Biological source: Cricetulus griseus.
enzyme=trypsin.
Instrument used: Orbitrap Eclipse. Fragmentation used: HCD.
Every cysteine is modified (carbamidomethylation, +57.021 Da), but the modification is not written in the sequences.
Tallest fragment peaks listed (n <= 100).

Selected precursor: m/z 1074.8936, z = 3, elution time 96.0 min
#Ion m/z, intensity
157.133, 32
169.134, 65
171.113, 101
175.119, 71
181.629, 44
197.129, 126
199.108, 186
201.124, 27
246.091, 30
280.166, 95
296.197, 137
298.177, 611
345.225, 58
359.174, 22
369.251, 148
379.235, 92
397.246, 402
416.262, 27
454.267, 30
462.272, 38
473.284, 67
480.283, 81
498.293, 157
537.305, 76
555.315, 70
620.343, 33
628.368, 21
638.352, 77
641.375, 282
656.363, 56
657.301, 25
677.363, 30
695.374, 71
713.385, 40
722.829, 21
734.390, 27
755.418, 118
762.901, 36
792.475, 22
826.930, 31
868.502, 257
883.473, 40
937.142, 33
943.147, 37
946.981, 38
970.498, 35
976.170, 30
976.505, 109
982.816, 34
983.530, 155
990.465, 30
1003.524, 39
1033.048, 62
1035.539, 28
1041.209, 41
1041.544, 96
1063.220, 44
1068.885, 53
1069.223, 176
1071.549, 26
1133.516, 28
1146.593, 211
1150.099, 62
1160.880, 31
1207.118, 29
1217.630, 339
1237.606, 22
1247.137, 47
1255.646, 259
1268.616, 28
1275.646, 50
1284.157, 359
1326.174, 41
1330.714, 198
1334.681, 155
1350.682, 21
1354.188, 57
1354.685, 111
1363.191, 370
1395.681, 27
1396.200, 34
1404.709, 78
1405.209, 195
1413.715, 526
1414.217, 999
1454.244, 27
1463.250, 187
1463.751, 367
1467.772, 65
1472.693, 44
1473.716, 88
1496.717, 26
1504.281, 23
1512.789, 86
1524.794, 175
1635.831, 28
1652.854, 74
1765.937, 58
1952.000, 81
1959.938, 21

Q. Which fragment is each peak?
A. y1 = 175.12 | y3 = 345.23 | y4 = 416.26 | y5 = 473.28 | y7 = 641.38 | y8 = 755.42 | y9 = 868.50 | y10 = 983.53 | y11 = 1146.59 | y12 = 1217.63 | y13 = 1330.71 | y14 = 1467.77 | y14²⁺ = 734.39 | y15 = 1524.79 | y15²⁺ = 762.90 | y16 = 1652.85 | y16²⁺ = 826.93 | y17 = 1765.94 | y17²⁺ = 883.47 | y19 = 1952.00 | y19²⁺ = 976.51 | y20²⁺ = 1033.05 | y22²⁺ = 1150.10 | y23²⁺ = 1207.12 | y24²⁺ = 1255.65 | y25²⁺ = 1284.16 | y26²⁺ = 1334.68 | y27²⁺ = 1363.19 | y28²⁺ = 1413.72 | y29²⁺ = 1463.25 | y30²⁺ = 1512.79 | y31³⁺ = 1041.21 | b2 = 199.11 | b3 = 298.18 | b4 = 397.25 | b5 = 498.29 | b6 = 555.32 | b7 = 656.36 | b8 = 713.39 | b11 = 1071.55 | b19²⁺ = 946.98 | b20²⁺ = 1003.52 | y16-NH3 = 1635.83 | y24-NH3²⁺ = 1247.14 | y25-NH3²⁺ = 1275.65 | y26-NH3²⁺ = 1326.17 | y27-H2O²⁺ = 1354.19 | y27-NH3²⁺ = 1354.69 | y28-H2O²⁺ = 1404.71 | y28-NH3²⁺ = 1405.21 | y29-H2O²⁺ = 1454.24 | y30-NH3²⁺ = 1504.28 | b3-H2O = 280.17 | b4-H2O = 379.24 | b5-H2O = 480.28 | b6-H2O = 537.31 | b7-H2O = 638.35 | b8-H2O = 695.37 | b28-NH3²⁺ = 1395.68 | a2 = 171.11 | a4 = 369.25 | a7 = 628.37 | p-H2O³⁺ = 1068.89 | p-NH3³⁺ = 1069.22 | int PV-CO = 169.13 | int PV = 197.13 | int VT = 201.12 | int PVV = 296.20 | int PNF = 359.17 | int PVVTG = 454.27 | y31³⁺ M+1 = 1041.54 | y28²⁺ M+1 = 1414.22 | y29²⁺ M+1 = 1463.75

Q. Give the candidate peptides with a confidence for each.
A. TPVVTGTGPNFSLGELQGHLAYDLNPAGAGLR [secure]